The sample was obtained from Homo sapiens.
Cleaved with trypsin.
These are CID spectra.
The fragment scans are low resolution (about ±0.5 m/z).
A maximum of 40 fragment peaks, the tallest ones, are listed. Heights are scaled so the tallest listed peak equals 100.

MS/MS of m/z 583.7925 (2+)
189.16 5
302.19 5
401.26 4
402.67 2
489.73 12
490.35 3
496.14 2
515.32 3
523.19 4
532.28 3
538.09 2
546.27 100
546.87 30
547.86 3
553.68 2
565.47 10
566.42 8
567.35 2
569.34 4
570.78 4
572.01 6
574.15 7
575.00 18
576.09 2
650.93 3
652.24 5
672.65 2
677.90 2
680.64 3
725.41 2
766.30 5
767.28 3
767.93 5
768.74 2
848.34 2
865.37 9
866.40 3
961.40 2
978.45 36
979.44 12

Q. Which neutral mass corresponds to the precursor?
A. That works out to 1165.570 Da: (m/z − 1.00728) × 2.

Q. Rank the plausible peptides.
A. IYDMENVLLG
How sure: 99%
Runners-up: none

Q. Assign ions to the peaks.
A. y2 189.16; y3 302.19; y4 401.26; y5 515.32; b4 523.19; b5 652.24; b6 766.30; b7 865.37; b8 978.45; b7-17 848.34; b8-17 961.40; precursor-18(2+) 575.00; b6 iso1 767.28; b7 iso1 866.40; b8 iso1 979.44

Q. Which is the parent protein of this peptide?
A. Glypican-3 (GPC3, P51654), residues 313 to 322.

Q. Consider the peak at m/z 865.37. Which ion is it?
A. Ion b7 is the peak at m/z 865.37: the first 7 residues (IYDMENV), charge 1+.